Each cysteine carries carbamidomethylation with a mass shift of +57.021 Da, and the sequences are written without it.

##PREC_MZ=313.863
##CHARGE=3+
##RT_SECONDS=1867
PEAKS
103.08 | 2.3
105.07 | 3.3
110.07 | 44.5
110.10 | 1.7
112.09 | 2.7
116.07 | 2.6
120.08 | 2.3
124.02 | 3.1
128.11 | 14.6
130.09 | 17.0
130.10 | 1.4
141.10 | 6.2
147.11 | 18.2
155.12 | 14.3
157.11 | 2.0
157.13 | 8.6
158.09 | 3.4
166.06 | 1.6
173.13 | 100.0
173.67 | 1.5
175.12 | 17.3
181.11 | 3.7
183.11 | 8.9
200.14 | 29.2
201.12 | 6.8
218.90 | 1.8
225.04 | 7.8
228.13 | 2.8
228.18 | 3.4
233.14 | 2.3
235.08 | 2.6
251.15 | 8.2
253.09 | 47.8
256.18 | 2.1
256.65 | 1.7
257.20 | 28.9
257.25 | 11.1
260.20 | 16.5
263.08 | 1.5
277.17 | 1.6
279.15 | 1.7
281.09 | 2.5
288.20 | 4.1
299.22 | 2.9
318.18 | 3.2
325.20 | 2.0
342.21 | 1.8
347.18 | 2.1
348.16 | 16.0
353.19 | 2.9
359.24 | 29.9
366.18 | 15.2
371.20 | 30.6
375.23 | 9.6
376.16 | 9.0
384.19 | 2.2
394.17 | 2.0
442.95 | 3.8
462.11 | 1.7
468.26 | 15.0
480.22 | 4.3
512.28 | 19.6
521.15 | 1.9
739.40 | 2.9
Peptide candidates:
* RVDPIAIR [high, 99%]
Elemental formula: C41H74N14O11; Calculated mass: 938.5661 Da; Backbone bonds with an ion: 6 of 7; Observed mass: 938.567 Da
Identified fragments: imm(R-NH3) = 112.09, b2-NH3++ = 120.08, y1-H2O = 157.11, y1-NH3 = 158.09, y1 = 175.12, a2 = 228.18, b2 = 256.18, y2 = 288.20, b6-NH3++ = 318.18, y3-NH3 = 342.21, b3-H2O = 353.19, y3 = 359.24, b3 = 371.20, b4 = 468.26

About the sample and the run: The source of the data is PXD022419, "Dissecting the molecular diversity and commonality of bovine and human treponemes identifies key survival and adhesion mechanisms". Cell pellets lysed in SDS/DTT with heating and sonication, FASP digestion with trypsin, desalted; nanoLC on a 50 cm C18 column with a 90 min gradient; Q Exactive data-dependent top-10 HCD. Protein digestion was performed with trypsin. The experiment used Q Exactive as its mass spectrometer.